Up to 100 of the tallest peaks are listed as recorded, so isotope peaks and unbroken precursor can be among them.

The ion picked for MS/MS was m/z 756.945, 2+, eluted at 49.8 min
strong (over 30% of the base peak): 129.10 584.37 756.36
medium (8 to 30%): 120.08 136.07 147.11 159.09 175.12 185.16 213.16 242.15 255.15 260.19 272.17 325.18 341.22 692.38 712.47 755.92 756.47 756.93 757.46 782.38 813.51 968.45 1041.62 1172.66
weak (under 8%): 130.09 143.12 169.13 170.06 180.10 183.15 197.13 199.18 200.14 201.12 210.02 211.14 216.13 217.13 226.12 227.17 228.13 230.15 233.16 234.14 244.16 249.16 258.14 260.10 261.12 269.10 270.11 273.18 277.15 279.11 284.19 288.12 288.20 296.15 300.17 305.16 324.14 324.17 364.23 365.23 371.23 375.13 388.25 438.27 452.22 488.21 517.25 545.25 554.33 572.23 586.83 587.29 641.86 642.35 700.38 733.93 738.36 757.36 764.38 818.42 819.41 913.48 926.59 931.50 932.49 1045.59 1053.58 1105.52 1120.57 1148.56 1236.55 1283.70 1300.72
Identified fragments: 147.11: y1 | 260.19: y2 | 388.25: y3 | 584.37: y5 | 712.47: y6 | 813.51: y7 | 926.59: y8 | 1041.62: y9 | 1172.66: y10 | 586.83: y10 2+ | 1300.72: y11 | 213.16: b2 | 341.22: b3 | 129.10: y1-H2O | 130.09: y1-NH3 | 371.23: y3-NH3 | 641.86: y11-H2O 2+ | 642.35: y11-NH3 2+ | 185.16: a2 | 325.18: int. PVQ | 375.13: int. QMD | 438.27: int. PVQI | 488.21: int. LQMD
Hits:
1) VLQMDITKPVQIK: confident, 99%
PTMs: none | Chemical formula: C68H121N17O19S | Theoretical neutral mass: 1511.8745 Da | Share of listed intensity explained: 31% | Taxon: Homo sapiens | Observed mass: 1511.875 Da | Order not fixed by the main ion series: V1-L2, P9-V10

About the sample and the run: The sample derives from Homo sapiens. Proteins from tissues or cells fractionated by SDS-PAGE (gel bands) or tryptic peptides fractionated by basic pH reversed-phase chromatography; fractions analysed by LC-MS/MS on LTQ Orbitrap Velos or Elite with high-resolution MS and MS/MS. Sample details: clinical group: histologically normal; time: fetal; material: liver; extract: basic reversed-phase peptide fractionation; method: basic reversed-phase fractionation, LTQ Orbitrap Elite; fraction: 03. These are HCD spectra.